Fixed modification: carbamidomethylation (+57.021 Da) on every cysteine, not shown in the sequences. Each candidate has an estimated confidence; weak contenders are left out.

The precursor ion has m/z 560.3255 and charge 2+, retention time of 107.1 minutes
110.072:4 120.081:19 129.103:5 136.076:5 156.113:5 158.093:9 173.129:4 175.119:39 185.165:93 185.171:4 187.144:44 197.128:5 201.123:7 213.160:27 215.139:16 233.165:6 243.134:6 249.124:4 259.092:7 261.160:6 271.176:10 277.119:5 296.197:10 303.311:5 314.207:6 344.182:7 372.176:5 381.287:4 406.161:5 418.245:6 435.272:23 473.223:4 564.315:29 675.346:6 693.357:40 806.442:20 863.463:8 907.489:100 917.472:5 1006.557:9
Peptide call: LVTLEEFLR
Estimated probability: 99%
PTMs: none
Calculated monoisotopic mass: 1118.6336 Da
Precursor mass error: +2.6 ppm
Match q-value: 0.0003
Protein: Nucleobindin-2 (Nucb2, P81117)
Location: 312-320
Measured neutral mass: 1118.636 Da
Explained peaks: [(120.081, "immonium F"), (158.093, "y1-NH3"), (173.129, "int(VT-CO)"), (175.119, "y1"), (185.165, "a2"), (187.144, "int(TL-CO)"), (197.128, "int(TL-H2O)"), (201.123, "int(VT)"), (213.160, "b2"), (215.139, "int(TL)"), (233.165, "int(FL-CO)"), (243.134, "int(LE)"), (249.124, "int(EF-CO)"), (259.092, "int(EE)"), (261.160, "int(FL)"), (271.176, "y2-NH3"), (277.119, "int(EF)"), (296.197, "b3-H2O"), (314.207, "b3"), (344.182, "int(TLE)"), (372.176, "int(LEE)"), (406.161, "int(EEF)"), (418.245, "y3-NH3"), (435.272, "y3"), (473.223, "int(TLEE)"), (564.315, "y4"), (675.346, "y5-H2O"), (693.357, "y5"), (806.442, "y6"), (907.489, "y7"), (1006.557, "y8")]

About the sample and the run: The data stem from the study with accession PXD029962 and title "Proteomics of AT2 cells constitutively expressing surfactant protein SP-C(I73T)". The origin of the sample is Mus musculus. Sample conditions: strain: C57BL/6J; material: isolated lung alveolar type 2 cells; genotype: Sftpc I73T knock-in (I73T/CreERT). The digest was prepared with trypsin. MS/MS on Q Exactive HF, fragmentation by HCD.